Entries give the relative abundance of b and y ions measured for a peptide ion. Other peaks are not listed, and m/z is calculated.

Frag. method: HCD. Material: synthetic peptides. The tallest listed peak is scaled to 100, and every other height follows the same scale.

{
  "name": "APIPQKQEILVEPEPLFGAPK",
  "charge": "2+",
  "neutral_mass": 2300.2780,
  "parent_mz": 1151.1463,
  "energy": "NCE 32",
  "peaks": {"147.113": [11, "y(1)"], "169.097": [34, "b(2)"], "244.166": [100, "y(2)"], "282.181": [13, "b(3)"], "315.203": [15, "y(3)"], "372.224": [41, "y(4)"], "379.234": [5, "b(4)"], "507.293": [8, "b(5)"], "519.293": [31, "y(5)"], "609.366": [2, "b(11)²⁺"], "632.377": [3, "y(6)"], "635.388": [11, "b(6)"], "673.888": [3, "b(12)²⁺"], "722.414": [3, "b(13)²⁺"], "729.429": [74, "y(7)"], "763.446": [9, "b(7)"], "786.935": [3, "b(14)²⁺"], "858.472": [4, "y(8)"], "892.004": [1, "b(16)²⁺"], "892.489": [16, "b(8)"], "898.004": [12, "y(16)²⁺"], "955.525": [90, "y(9)"], "962.033": [2, "y(17)²⁺"], "994.049": [3, "b(18)²⁺"], "1005.573": [20, "b(9)"], "1010.559": [59, "y(18)²⁺"], "1029.567": [3, "b(19)²⁺"], "1067.101": [4, "y(19)²⁺"], "1084.567": [49, "y(10)"], "1118.657": [15, "b(10)"], "1183.636": [31, "y(11)"], "1217.725": [20, "b(11)"], "1296.720": [40, "y(12)"], "1346.768": [21, "b(12)"], "1409.804": [15, "y(13)"], "1538.846": [13, "y(14)"], "1572.863": [6, "b(14)"], "1666.905": [12, "y(15)"], "1783.000": [2, "b(16)"], "1795.000": [4, "y(16)"], "1930.068": [1, "b(17)"]}
}

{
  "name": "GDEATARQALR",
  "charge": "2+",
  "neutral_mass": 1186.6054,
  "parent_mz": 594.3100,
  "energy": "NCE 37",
  "peaks": {"173.056": [21, "b(2)"], "175.119": [47, "y(1)"], "288.203": [4, "y(2)"], "302.098": [19, "b(3)"], "322.204": [1, "y(5)²⁺"], "357.722": [4, "y(6)²⁺"], "359.240": [6, "y(3)"], "373.135": [4, "b(4)"], "408.246": [2, "y(7)²⁺"], "443.764": [28, "y(8)²⁺"], "474.183": [2, "b(5)"], "487.299": [12, "y(4)"], "508.286": [100, "y(9)²⁺"], "565.799": [1, "y(10)²⁺"], "701.321": [3, "b(7)"], "829.380": [2, "b(8)"], "900.417": [6, "b(9)"], "1013.501": [7, "b(10)"]}
}

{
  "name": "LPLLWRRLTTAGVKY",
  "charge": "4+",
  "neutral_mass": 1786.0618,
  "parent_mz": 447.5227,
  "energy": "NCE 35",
  "peaks": {"182.081": [100, "y(1)"], "211.144": [18, "b(2)"], "310.176": [34, "y(2)"], "324.228": [5, "b(3)"], "466.266": [3, "y(4)"], "488.621": [5, "y(12)³⁺"], "526.316": [18, "y(13)³⁺"], "558.667": [58, "y(14)³⁺"], "661.409": [5, "b(11)²⁺"], "689.919": [11, "b(12)²⁺"], "739.454": [3, "b(13)²⁺"]}
}

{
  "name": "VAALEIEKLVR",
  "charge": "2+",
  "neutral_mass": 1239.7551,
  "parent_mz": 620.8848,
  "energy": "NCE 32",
  "peaks": {"171.113": [50, "b(2)"], "175.119": [16, "y(1)"], "242.150": [66, "b(3)"], "274.187": [8, "y(2)"], "355.234": [7, "b(4)"], "379.250": [5, "y(6)²⁺"], "387.271": [11, "y(3)"], "443.771": [13, "y(7)²⁺"], "484.277": [11, "b(5)"], "500.314": [35, "y(8)²⁺"], "515.366": [24, "y(4)"], "535.832": [67, "y(9)²⁺"], "571.351": [52, "y(10)²⁺"], "597.361": [2, "b(6)"], "644.409": [43, "y(5)"], "726.403": [1, "b(7)"], "757.493": [66, "y(6)"], "886.536": [100, "y(7)"], "967.582": [3, "b(9)"], "999.620": [40, "y(8)"], "1070.657": [49, "y(9)"], "1141.694": [12, "y(10)"]}
}

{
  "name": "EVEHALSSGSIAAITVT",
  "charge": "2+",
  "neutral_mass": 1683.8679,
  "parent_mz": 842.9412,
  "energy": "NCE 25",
  "peaks": {"120.066": [1, "y(1)"], "219.134": [10, "y(2)"], "320.182": [12, "y(3)"], "433.266": [6, "y(4)"], "495.220": [2, "b(4)"], "499.233": [3, "b(10)²⁺"], "504.303": [2, "y(5)"], "555.775": [17, "b(11)²⁺"], "566.257": [7, "b(5)"], "575.340": [1, "y(6)"], "591.293": [88, "b(12)²⁺"], "626.812": [100, "b(13)²⁺"], "679.341": [12, "b(6)"], "683.354": [24, "b(14)²⁺"], "733.878": [40, "b(15)²⁺"], "766.373": [7, "b(7)"], "783.412": [3, "b(16)²⁺"], "853.405": [2, "b(8)"], "910.427": [2, "b(9)"], "997.458": [9, "b(10)"], "1110.543": [10, "b(11)"], "1181.580": [24, "b(12)"], "1252.617": [35, "b(13)"], "1365.701": [23, "b(14)"], "1466.749": [3, "b(15)"]}
}

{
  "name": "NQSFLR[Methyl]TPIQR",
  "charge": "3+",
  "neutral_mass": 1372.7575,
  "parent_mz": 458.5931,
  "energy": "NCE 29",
  "peaks": {"175.119": [5, "y(1)"], "243.109": [7, "b(2)"], "257.161": [4, "y(4)²⁺"], "303.178": [6, "y(2)"], "392.743": [9, "y(6)²⁺"], "416.262": [3, "y(3)"], "449.285": [22, "y(7)²⁺"], "513.314": [13, "y(4)"], "522.819": [42, "y(8)²⁺"], "566.335": [100, "y(9)²⁺"], "614.362": [5, "y(5)"], "630.365": [13, "y(10)²⁺"]}
}

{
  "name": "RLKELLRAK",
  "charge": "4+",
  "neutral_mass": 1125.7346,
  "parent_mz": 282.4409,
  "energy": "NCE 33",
  "peaks": {"147.113": [14, "y(1)"], "218.150": [14, "y(2)"], "244.171": [13, "y(4)²⁺"], "264.169": [11, "b(4)²⁺"], "270.192": [72, "b(2)"], "300.713": [8, "y(5)²⁺"], "374.251": [43, "y(3)"], "398.287": [19, "b(3)"], "487.335": [100, "y(4)"], "527.330": [5, "b(4)"], "600.419": [26, "y(5)"], "729.462": [8, "y(6)"]}
}

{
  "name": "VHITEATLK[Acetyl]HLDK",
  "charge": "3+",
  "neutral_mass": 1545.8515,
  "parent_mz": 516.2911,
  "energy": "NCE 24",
  "peaks": {"147.113": [7, "y(1)"], "237.135": [42, "b(2)"], "256.645": [1, "y(4)²⁺"], "262.140": [5, "y(2)"], "341.698": [1, "y(5)²⁺"], "350.219": [11, "b(3)"], "375.224": [4, "y(3)"], "376.701": [2, "b(7)²⁺"], "398.240": [7, "y(6)²⁺"], "448.764": [6, "y(7)²⁺"], "451.266": [2, "b(4)"], "484.282": [7, "y(8)²⁺"], "512.283": [11, "y(4)"], "548.803": [6, "y(9)²⁺"], "580.309": [4, "b(5)"], "586.825": [4, "b(10)²⁺"], "599.327": [30, "y(10)²⁺"], "643.367": [2, "b(11)²⁺"], "651.346": [11, "b(6)"], "655.869": [100, "y(11)²⁺"], "682.388": [20, "y(5)"], "700.880": [10, "b(12)²⁺"], "724.399": [13, "y(12)²⁺"], "752.394": [7, "b(7)"], "795.472": [10, "y(6)"], "896.520": [6, "y(7)"], "967.557": [2, "y(8)"], "1096.600": [5, "y(9)"]}
}

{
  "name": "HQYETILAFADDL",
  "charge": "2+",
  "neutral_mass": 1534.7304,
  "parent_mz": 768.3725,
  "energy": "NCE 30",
  "peaks": {"132.102": [11, "y(1)"], "247.129": [43, "y(2)"], "266.125": [19, "b(2)"], "362.156": [14, "y(3)"], "386.685": [13, "b(6)²⁺"], "429.188": [6, "b(3)"], "433.193": [16, "y(4)"], "443.227": [48, "b(7)²⁺"], "478.745": [39, "b(8)²⁺"], "552.280": [4, "b(9)²⁺"], "558.231": [11, "b(4)"], "580.261": [18, "y(5)"], "651.298": [8, "y(6)"], "659.278": [20, "b(5)"], "764.383": [6, "y(7)"], "772.362": [58, "b(6)"], "885.446": [55, "b(7)"], "956.484": [100, "b(8)"], "1103.552": [24, "b(9)"], "1174.589": [8, "b(10)"], "1289.616": [5, "b(11)"], "1404.643": [6, "b(12)"]}
}

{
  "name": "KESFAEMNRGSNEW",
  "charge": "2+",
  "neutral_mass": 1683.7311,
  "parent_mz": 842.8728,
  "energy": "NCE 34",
  "peaks": {"205.097": [21, "y(1)"], "258.145": [55, "b(2)"], "334.140": [5, "y(2)"], "345.177": [24, "b(3)"], "492.245": [12, "b(4)"], "563.282": [14, "b(5)"], "676.307": [24, "b(12)²⁺"], "692.325": [12, "b(6)"], "714.304": [2, "y(12)²⁺"], "740.828": [31, "b(13)²⁺"], "748.337": [12, "y(6)"], "823.365": [2, "b(7)"], "862.380": [33, "y(7)"], "937.408": [5, "b(8)"], "993.421": [74, "y(8)"], "1093.510": [5, "b(9)"], "1122.463": [76, "y(9)"], "1193.500": [100, "y(10)"], "1237.563": [2, "b(11)"], "1340.569": [36, "y(11)"], "1427.601": [81, "y(12)"], "1556.643": [21, "y(13)"]}
}

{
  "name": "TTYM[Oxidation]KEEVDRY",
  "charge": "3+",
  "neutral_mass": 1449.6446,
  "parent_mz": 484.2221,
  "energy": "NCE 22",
  "peaks": {"203.103": [18, "b(2)"], "338.182": [1, "y(2)"], "450.194": [2, "b(7)²⁺"], "453.209": [4, "y(3)"], "469.733": [2, "y(7)²⁺"], "543.250": [10, "y(8)²⁺"], "552.278": [5, "y(4)"], "624.782": [100, "y(9)²⁺"], "675.306": [20, "y(10)²⁺"], "681.320": [3, "y(5)"], "810.363": [1, "y(6)"], "938.458": [2, "y(7)"]}
}